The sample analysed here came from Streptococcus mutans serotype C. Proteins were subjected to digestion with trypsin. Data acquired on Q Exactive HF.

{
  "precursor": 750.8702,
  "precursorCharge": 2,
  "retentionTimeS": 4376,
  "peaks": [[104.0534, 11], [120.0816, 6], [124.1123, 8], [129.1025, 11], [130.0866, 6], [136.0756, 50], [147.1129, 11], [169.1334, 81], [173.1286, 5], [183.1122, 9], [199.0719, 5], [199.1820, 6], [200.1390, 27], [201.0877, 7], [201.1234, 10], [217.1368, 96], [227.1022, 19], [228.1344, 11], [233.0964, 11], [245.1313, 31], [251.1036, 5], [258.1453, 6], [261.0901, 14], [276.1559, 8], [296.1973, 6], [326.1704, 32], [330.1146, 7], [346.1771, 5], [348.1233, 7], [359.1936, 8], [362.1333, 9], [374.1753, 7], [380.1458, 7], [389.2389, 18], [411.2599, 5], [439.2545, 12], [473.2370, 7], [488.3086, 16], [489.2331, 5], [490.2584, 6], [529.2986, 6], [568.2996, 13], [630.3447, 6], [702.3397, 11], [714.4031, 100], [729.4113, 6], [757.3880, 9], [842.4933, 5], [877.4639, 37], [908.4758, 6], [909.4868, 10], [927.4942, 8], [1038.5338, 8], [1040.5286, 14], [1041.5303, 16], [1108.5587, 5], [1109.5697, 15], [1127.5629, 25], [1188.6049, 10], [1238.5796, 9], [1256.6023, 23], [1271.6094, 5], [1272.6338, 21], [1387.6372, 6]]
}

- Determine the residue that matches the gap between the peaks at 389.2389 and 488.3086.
  The gap amounts to 99.0697; the matching residue is valine (V) at residue mass 99.0684.

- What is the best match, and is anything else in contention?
  IMESYYPEVLEK (0.99)

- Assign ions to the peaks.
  [(104.0534, "immonium M"), (129.1025, "y1-H2O"), (130.0866, "y1-NH3"), (136.0756, "immonium Y"), (147.1129, "y1"), (217.1368, "a2"), (227.1022, "int(PE)"), (233.0964, "int(ME-CO)"), (245.1313, "b2"), (251.1036, "int(SY)"), (258.1453, "y2-H2O"), (261.0901, "int(ME)"), (276.1559, "y2"), (326.1704, "int(PEV)"), (346.1771, "a3"), (348.1233, "int(MES)"), (362.1333, "int(ESY-H2O)"), (374.1753, "b3"), (380.1458, "int(ESY)"), (389.2389, "y3"), (439.2545, "int(PEVL)"), (488.3086, "y4"), (489.2331, "int(YPEV)"), (568.2996, "int(PEVLE)"), (714.4031, "y6"), (877.4639, "y7"), (1040.5286, "y8"), (1127.5629, "y9"), (1256.6023, "y10"), (1387.6372, "y11")]
Probable co-eluting peptide: VTIFNGLGQVNPDK, charge 2, m/z 751.40; its peaks: b2 201.1234, y3 359.1936, y4 473.2370, y7 757.3880, y9 927.4942, y10 1041.5303, y11 1188.6049